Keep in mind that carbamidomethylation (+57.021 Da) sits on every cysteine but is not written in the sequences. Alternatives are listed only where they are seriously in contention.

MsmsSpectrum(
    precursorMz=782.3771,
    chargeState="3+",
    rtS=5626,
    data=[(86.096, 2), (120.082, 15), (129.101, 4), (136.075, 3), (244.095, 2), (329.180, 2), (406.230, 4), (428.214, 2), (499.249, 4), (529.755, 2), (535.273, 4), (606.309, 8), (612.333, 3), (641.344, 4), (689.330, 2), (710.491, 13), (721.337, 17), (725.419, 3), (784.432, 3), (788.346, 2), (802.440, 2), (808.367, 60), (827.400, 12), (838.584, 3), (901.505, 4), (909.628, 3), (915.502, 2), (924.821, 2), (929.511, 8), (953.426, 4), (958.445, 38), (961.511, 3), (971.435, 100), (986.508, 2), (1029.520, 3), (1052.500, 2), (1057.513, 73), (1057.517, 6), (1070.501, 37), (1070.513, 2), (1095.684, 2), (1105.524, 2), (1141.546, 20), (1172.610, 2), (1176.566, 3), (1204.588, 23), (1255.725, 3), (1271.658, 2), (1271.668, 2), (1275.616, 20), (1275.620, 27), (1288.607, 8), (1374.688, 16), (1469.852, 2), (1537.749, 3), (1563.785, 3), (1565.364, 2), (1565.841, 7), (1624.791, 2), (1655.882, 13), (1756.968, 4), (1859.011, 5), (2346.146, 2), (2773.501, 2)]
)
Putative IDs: {"AVVAHYADMVFAVYSDAESTAK": "very high"}
Modified residues: none
Share of listed intensity explained: 76%
Bonds covered: 12 of 21
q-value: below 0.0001
Residues whose order the peaks leave open: A1-Y6, A7-D8, S19-K22
Identified fragments: [(120.082, "imm(F)"), (129.101, "y1-H2O"), (136.075, "imm(Y)"), (406.230, "y4"), (535.273, "y5"), (606.309, "y6"), (641.344, "b6"), (721.337, "y7"), (808.367, "y8"), (827.400, "b8"), (953.426, "y9-H2O"), (958.445, "b9"), (971.435, "y9"), (1029.520, "a10"), (1052.500, "y10-H2O"), (1057.513, "b10"), (1070.501, "y10"), (1141.546, "y11"), (1204.588, "b11"), (1275.620, "b12"), (1288.607, "y12"), (1374.688, "b13"), (1537.749, "b14"), (1624.791, "b15")]

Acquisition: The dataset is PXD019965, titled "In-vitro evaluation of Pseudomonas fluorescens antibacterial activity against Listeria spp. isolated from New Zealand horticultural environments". The sample is from Pseudomonas fluorescens. Conditions of this sample: material: cells; medium: BHI broth; time: 24 h growth; extract: whole-cell lysate, tryptic digest. Proteins were subjected to digestion with trypsin. The spectra were recorded on TripleTOF 6600.